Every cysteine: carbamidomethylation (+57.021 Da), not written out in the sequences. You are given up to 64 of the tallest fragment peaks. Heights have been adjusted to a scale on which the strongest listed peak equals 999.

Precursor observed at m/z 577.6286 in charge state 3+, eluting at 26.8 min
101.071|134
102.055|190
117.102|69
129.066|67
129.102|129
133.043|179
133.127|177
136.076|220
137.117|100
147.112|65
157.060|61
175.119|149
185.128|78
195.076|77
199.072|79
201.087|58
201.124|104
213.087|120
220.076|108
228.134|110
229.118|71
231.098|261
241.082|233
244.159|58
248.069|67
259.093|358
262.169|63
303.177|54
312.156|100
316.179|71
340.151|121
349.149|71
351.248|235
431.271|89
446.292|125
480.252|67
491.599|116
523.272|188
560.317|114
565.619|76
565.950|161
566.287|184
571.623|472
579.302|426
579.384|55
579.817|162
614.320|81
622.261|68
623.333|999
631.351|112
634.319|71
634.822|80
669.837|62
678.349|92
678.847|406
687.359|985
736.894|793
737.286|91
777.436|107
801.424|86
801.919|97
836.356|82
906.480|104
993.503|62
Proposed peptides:
  EEVQSLREEAEKQR, 0.99
Calculated mass: 1729.8595 Da
Cleavages seen: 11 of 13
Protein: Nuclear mitotic apparatus protein 1 (NUMA1, Q14980)
Location: 1292-1305
Neutral mass: 1729.864 Da
Matched peaks:
101.071,Q immonium
102.055,a1
175.119,y1
201.087,internal EA
201.124,internal SL
228.134,internal VQ
229.118,internal EV
231.098,a2
241.082,b2-H2O
259.093,b2
303.177,y2
316.179,y5++
340.151,b3-H2O
431.271,y3
491.599,y12+++
523.272,y8++
560.317,y4
571.623,prec-H2O+++
579.817,y9++
614.320,y5-NH3
623.333,y10++
631.351,y5
678.349,y11-H2O++
678.847,y11-NH3++
687.359,y11++
736.894,y12++
801.424,y13++
801.919,y13++ M+1

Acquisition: The sample under study is from Homo sapiens. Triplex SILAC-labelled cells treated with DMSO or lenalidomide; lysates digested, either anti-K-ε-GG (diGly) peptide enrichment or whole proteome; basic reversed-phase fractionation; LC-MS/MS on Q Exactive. The digestion used trypsin. The fragmentation method was HCD.